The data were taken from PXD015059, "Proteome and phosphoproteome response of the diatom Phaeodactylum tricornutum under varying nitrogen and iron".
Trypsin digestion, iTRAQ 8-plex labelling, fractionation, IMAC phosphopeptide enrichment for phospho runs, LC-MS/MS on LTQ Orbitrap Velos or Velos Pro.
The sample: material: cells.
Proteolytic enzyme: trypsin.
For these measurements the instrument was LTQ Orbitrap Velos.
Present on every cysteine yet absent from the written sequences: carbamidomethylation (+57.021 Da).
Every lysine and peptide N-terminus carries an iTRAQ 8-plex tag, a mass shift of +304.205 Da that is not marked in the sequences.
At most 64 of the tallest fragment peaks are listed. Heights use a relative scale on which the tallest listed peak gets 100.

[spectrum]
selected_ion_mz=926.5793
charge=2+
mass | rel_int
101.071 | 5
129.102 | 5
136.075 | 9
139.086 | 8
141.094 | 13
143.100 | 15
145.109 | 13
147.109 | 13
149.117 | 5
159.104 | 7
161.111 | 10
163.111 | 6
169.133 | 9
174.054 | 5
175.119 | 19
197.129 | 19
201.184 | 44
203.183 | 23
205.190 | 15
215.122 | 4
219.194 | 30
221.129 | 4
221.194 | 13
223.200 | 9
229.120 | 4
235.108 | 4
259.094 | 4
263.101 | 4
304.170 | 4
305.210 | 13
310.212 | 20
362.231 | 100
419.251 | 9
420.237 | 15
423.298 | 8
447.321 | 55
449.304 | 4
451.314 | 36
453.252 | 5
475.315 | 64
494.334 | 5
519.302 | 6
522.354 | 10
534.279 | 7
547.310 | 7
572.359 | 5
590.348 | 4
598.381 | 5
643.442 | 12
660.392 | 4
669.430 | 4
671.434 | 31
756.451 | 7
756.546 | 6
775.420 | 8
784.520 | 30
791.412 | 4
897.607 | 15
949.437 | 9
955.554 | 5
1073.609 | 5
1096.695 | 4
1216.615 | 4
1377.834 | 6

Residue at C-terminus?
Lysine, i.e. K.

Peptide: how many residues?
Length: 12 residues.

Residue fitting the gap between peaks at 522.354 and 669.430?
The gap equals 147.076 and corresponds to phenylalanine (F), which has a residue mass of 147.068.

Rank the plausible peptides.
GLPVLLAQSFAK
Estimated confidence: 99%

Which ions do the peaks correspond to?
ion	m/z
y1	451.314
y2	522.354
y3	669.430
y4	756.451
y6	955.554
y10	1377.834
b1	362.231
b2	475.315
b3	572.359
b4	671.434
b5	784.520
b6	897.607
b8	1096.695
a2	447.321
a4	643.442
internal PV-CO	169.133
internal PV	197.129
internal SF	235.108
internal LPV	310.212
internal PVLLA	494.334
imm(Q)	101.071
tag ion	305.210

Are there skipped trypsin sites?
There are none.

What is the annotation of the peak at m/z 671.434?
The peak at m/z 671.434 comes from b4, that is, the first 4 residues (GLPV), charge 1+.

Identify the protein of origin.
aspartate transaminase (AAT_1, B7G9Y7), residues 266 to 277.

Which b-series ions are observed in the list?
b1, b2, b3, b4, b5, b6 and b8.